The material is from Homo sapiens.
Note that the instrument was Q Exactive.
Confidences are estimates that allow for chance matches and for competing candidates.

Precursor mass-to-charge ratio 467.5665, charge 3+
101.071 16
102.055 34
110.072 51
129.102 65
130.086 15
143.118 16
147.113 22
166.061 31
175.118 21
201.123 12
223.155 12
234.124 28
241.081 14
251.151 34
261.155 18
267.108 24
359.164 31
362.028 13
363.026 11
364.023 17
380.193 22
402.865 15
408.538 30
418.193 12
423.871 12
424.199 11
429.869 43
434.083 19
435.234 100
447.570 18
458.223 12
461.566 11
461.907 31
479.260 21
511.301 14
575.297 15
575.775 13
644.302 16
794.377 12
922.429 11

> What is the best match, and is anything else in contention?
{"IHEVQEEM[Oxidation]KNK": "almost certain"}

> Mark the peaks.
- immonium Q, 101.071
- immonium E, 102.055
- immonium H, 110.072
- y1-H2O+, 129.102
- y1-NH3+, 130.086
- y1+, 147.113
- a2+, 223.155
- b2+, 251.151
- y2+, 261.155
- b3+, 380.193
- b7-H2O++, 424.199
- y10+++, 429.869
- precursor-H2O+++, 461.566
- b4+, 479.260
- y9++, 575.775
- y10++, 644.302
- y6+, 794.377
- y7+, 922.429